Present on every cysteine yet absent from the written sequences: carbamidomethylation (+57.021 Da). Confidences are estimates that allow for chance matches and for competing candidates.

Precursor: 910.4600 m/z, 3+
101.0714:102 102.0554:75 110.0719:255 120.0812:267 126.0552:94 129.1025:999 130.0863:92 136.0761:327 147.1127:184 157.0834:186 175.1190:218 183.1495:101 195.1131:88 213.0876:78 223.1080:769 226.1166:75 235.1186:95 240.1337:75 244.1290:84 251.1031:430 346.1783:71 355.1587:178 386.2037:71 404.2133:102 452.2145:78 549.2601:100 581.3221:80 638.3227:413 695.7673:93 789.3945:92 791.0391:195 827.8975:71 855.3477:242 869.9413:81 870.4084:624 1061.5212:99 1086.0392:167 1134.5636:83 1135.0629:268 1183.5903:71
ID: SYLPPPEQPSSGSLKVEFFPHQEK selected as M+1 - strong
PTMs: none
Chemical formula: C126H186N30O38
Calculated monoisotopic mass: 2727.3544 Da
Intensity explained: 67%
Protein: RNA-binding protein 26 (RBM26, Q5T8P6)
Taxon: Homo sapiens
Neutral mass: 2728.358 Da (M+1 peak)
Order taken from the database: S1-Y2, L3-P4, P6-F19, P20-H21, Q22-E23
Marked peaks:
101.0714 102 imm. Q
102.0554 75 imm. E
110.0719 255 imm. H
120.0812 267 imm. F
126.0552 94 n/a
129.1025 999 y1-H2O
130.0863 92 y1-NH3
136.0761 327 imm. Y
147.1127 184 y1
157.0834 186 n/a
175.1190 218 n/a
183.1495 101 n/a
195.1131 88 internal PP
213.0876 78 n/a
223.1080 769 a2
226.1166 75 internal QP
235.1186 95 internal PH
240.1337 75 n/a
244.1290 84 n/a
251.1031 430 b2
346.1783 71 b3-H2O
355.1587 178 internal PEQ
386.2037 71 y3-H2O
404.2133 102 y3
452.2145 78 internal PPEQ
549.2601 100 n/a
581.3221 80 n/a
638.3227 413 y5
695.7673 93 n/a
789.3945 92 n/a
791.0391 195 n/a
827.8975 71 n/a
855.3477 242 n/a
869.9413 81 n/a
870.4084 624 n/a
1061.5212 99 n/a
1086.0392 167 y19^2
1134.5636 83 y20^2
1135.0629 268 y20^2+i
1183.5903 71 n/a

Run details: Source organism: Homo sapiens. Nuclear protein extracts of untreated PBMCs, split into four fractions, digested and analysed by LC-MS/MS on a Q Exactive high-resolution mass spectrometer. Sample conditions: material: peripheral blood mononuclear cells; treatment: untreated control; extract: nuclear proteins; method: Q Exactive LC-MS/MS. Protease for the digest: trypsin. Precursor fragmentation: HCD.